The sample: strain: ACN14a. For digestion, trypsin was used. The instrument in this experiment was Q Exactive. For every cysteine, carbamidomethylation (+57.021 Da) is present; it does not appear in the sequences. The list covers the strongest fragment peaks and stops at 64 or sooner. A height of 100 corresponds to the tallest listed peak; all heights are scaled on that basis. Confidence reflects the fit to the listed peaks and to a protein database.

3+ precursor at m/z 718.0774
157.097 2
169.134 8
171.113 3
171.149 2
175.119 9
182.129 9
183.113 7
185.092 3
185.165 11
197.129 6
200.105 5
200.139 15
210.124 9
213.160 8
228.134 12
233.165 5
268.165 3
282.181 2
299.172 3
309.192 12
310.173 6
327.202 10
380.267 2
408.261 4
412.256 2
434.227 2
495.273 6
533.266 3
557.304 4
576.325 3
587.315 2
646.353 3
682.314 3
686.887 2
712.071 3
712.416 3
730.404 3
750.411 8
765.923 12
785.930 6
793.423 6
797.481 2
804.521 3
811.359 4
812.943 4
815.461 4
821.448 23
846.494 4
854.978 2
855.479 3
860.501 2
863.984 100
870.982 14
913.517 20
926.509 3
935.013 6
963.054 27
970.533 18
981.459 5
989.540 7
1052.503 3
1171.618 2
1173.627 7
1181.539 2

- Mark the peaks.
  863.98 = y17^2+ | 963.05 = y19^2+ | 913.52 = y18^2+ | 200.14 = a2 | 765.92 = y15^2+ | 228.13 = b2 | 309.19 = b3-18 | 327.20 = b3 | 210.12 = b2-18 | 175.12 = y1 | 169.13 = internal-VP-28 | 310.17 = b3-17 | 197.13 = internal-VP | 200.11 = internal-AAG | 408.26 = b4-18 | 815.46 = y16^2+ | 926.51 = y9 | 730.40 = y14^2+ | 171.11 = internal-VA | 268.17 = internal-PVA | 855.48 = y17-18^2+ iso1 | 712.07 = prec-18^3+ | 854.98 = y17-18^2+ | 686.89 = y13^2+ | 797.48 = y8 | 1171.62 = y11-17

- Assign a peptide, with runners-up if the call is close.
    QVVVPVASLAYVEIAAGGPRR, probability 99%
Likely interfering peptide: KREVLSFIEAGLEDFSASR [z=3] - 682.31 = y6 | 811.36 = y7 | 860.50 = b7 | 981.46 = y9 | 1052.50 = y10 | 1181.54 = y11